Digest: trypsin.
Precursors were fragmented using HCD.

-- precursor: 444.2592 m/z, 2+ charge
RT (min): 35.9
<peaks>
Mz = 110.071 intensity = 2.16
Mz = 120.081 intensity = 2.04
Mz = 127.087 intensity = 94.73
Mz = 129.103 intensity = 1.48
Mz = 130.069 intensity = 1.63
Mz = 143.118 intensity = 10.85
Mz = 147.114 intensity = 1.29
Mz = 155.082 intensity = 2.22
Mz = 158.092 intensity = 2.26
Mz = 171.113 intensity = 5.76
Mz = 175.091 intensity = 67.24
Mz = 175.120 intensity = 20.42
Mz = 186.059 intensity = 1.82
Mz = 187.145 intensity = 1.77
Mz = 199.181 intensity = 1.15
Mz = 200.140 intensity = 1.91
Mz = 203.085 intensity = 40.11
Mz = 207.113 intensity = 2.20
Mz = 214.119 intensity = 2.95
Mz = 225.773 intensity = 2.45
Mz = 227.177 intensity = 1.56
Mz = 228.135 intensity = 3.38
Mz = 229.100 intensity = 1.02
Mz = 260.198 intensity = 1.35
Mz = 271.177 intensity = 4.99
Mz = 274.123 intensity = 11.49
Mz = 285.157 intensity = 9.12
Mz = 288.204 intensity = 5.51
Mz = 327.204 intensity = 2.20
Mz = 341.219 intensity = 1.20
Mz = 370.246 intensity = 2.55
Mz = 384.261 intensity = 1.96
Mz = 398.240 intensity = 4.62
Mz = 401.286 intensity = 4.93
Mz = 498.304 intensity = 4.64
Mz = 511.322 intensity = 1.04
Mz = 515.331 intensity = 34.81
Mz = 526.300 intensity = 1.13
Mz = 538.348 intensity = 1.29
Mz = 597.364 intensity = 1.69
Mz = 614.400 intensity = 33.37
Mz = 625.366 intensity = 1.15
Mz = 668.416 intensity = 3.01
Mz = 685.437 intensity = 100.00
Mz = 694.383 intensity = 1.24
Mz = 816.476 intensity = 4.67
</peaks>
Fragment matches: 175.120 y1 | 288.204 y2 | 401.286 y3 | 515.331 y4 | 614.400 y5 | 685.437 y6 | 816.476 y7 | 203.085 b2 | 274.123 b3 | 158.092 y1-NH3 | 271.177 y2-NH3 | 384.261 y3-NH3 | 498.304 y4-NH3 | 668.416 y6-NH3 | 175.091 a2 | 143.118 internal-AV-CO | 171.113 internal-AV | 199.181 internal-LL-CO | 200.140 internal-NL-CO | 214.119 internal-VN | 227.177 internal-LL | 228.135 internal-NL | 285.157 internal-AVN | 327.204 internal-VNL | 341.219 internal-NLL | 398.240 internal-AVNL
Proposed sequence: AMAVNLLR (confidence 99%)
Modifications: none; Theoretical neutral mass: 886.5059 Da; Precursor mass error: -2.3 ppm; Cleavages seen: 7 of 7; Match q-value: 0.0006; Protein match: Uncharacterized protein (CFC21_023612, A0A9R1EF43); Residues: 582-589; Residues whose order the peaks leave open: none